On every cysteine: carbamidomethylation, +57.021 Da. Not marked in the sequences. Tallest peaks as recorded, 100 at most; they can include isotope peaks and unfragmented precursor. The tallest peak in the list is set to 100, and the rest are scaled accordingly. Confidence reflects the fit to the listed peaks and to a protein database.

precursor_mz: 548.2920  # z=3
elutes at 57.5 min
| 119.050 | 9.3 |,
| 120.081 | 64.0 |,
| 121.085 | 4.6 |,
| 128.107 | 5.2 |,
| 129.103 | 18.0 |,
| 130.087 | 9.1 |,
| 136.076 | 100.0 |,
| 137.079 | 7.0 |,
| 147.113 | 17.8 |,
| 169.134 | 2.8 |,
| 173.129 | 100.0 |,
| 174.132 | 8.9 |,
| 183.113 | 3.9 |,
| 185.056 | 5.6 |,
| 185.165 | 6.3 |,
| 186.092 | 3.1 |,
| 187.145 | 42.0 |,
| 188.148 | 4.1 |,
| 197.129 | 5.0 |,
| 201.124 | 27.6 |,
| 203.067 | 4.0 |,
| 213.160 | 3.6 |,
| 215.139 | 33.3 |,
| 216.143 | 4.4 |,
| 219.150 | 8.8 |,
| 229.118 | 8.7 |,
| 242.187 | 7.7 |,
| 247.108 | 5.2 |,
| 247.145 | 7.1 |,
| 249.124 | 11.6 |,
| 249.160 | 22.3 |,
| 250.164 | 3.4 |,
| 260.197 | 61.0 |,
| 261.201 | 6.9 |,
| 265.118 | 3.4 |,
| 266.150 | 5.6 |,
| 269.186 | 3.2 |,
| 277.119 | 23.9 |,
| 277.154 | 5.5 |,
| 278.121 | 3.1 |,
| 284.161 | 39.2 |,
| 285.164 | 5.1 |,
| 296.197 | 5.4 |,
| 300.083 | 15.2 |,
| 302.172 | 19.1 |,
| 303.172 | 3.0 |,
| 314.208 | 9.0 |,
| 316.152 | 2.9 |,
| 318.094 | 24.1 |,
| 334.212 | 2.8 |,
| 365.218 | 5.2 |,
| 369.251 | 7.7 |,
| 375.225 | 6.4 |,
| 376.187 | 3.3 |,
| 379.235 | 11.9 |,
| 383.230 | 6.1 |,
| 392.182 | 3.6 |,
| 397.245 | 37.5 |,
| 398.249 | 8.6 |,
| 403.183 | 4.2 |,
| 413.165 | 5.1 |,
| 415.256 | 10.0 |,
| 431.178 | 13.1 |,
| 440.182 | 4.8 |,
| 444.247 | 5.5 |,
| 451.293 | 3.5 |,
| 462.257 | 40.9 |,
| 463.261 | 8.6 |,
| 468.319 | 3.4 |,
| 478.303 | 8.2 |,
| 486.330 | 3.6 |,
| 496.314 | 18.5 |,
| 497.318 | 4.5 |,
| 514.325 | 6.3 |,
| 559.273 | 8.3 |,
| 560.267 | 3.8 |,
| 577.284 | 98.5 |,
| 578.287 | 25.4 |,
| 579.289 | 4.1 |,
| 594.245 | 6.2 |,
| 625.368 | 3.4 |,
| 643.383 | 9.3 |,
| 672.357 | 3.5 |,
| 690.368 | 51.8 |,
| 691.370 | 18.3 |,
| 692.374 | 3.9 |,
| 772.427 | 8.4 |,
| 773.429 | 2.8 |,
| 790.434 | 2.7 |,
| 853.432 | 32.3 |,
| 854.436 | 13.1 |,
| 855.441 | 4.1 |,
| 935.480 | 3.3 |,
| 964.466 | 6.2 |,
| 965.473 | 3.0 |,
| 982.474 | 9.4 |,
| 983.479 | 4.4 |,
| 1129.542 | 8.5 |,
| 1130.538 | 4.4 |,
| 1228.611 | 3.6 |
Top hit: SLTLVFEYLDSDLK
Posterior probability: 99%
Error: +2.4 ppm
Explained intensity: 92%
Bonds covered: 12 of 13
From protein: Cyclin-dependent kinase 18 (CDK18, Q07002)
Position in protein: 214-227
Protein's organism: Homo sapiens
Ion assignments: Imm-F (120.081); Imm-F isotope (121.085); y1-H2O (129.103); y1-NH3 (130.087); Imm-Y (136.076); Imm-Y isotope (137.079); y1 (147.113); a2 (173.129); a2 isotope (174.132); b2-H2O (183.113); internal DS-H2O (185.056); internal LV-CO (185.165); internal LT-CO (187.145); internal LT-CO isotope (188.148); internal LT-H2O (197.129); b2 (201.124); internal DS (203.067); internal LV (213.160); internal LT (215.139); internal LT isotope (216.143); internal VF-CO (219.150); internal LD (229.118); y2-H2O (242.187); internal VF (247.145); internal FE-CO (249.124); internal YL-CO (249.160); internal YL-CO isotope (250.164); y2 (260.197); y2 isotope (261.201); internal FE (277.119); internal YL (277.154); internal FE isotope (278.121); b3-H2O (284.161); b3-H2O isotope (285.164); internal TLV-H2O (296.197); internal DSD-H2O (300.083); b3 (302.172); b3 isotope (303.172); internal TLV (314.208); internal LDS (316.152); internal DSD (318.094); y3 (375.225); internal VFE (376.187); internal YLD (392.182); b4-H2O (397.245); b4-H2O isotope (398.249); b4 (415.256); internal LDSD (431.178); internal FEY (440.182); y4-H2O (444.247); y4 (462.257); y4 isotope (463.261); a5 (486.330); b5-H2O (496.314); b5-H2O isotope (497.318); b5 (514.325); y5-H2O (559.273); y5 (577.284); y5 isotope (578.287); y5 2nd isotope (579.289); b6-H2O (643.383); y6-H2O (672.357); y6 (690.368); y6 isotope (691.370); y6 2nd isotope (692.374); b7-H2O (772.427); b7-H2O isotope (773.429); b7 (790.434); y7 (853.432); y7 isotope (854.436); y7 2nd isotope (855.441); y8-H2O (964.466); y8-H2O isotope (965.473); y8 (982.474); y8 isotope (983.479); y9 (1129.542); y9 isotope (1130.538); y10 (1228.611)

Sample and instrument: Sample: Homo sapiens. Enzyme: trypsin. Fragmentation | HCD.